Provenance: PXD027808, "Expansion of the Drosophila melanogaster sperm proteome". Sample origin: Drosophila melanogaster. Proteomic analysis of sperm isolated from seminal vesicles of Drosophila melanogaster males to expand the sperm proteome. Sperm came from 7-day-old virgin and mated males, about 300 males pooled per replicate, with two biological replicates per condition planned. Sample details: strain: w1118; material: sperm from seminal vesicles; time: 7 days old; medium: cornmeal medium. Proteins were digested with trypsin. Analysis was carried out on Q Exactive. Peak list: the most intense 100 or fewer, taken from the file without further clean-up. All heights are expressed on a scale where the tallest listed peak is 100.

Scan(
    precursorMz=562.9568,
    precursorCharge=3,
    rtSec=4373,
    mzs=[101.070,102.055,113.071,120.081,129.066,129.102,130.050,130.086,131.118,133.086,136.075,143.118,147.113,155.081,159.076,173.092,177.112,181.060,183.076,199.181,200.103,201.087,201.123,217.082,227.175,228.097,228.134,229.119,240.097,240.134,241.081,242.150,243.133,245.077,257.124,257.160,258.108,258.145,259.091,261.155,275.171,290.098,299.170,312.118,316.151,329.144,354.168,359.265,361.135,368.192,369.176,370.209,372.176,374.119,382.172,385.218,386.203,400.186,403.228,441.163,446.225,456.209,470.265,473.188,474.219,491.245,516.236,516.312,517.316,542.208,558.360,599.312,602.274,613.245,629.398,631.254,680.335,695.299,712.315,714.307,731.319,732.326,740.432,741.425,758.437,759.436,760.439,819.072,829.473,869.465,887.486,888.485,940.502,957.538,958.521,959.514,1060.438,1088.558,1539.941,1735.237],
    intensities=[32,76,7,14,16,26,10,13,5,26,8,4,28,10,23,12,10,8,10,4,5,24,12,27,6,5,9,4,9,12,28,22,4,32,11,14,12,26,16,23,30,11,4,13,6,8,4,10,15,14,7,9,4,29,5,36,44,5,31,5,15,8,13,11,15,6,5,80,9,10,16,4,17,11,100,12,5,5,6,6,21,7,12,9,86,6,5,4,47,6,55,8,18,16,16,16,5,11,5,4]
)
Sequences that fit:
- DEEVASVQAEAAQVLK, 99%
Mods: none | Theoretical neutral mass: 1685.8472 Da | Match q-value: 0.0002 | Observed mass: 1685.849 Da
Fragment assignments: 101.070: imm. Q, 102.055: imm. E, 129.102: y_1-H2O, 130.086: y_1-NH3, 147.113: y_1, 217.082: a_2, 240.134: internal VAS-H2O, 245.077: b_2, 258.145: internal VAS, 299.170: internal VQA, 329.144: internal QAE, 359.265: y_3, 370.209: internal AAQV, 374.119: b_3, 386.203: internal ASVQ, 400.186: internal QAEA, 470.265: y_9-H2O²⁺, 473.188: b_4, 558.360: y_5, 613.245: b_6-H2O, 629.398: y_6, 631.254: b_6, 712.315: b_7-H2O, 740.432: y_7-H2O, 758.437: y_7, 759.436: y_7 M+1, 760.439: y_7 M+2, 829.473: y_8, 940.502: y_9-NH3, 957.538: y_9
Looks chimeric with: ASSDLQEAEELLQQK, 3+, precursor 563.62. Ions: 159.076: b_2, 275.171: y_2, 361.135: b_4, 403.228: y_3, 474.219: b_5, 516.312: y_4, 602.274: b_6, 731.319: b_7, 887.486: y_7, 958.521: y_8, 1060.438: b_10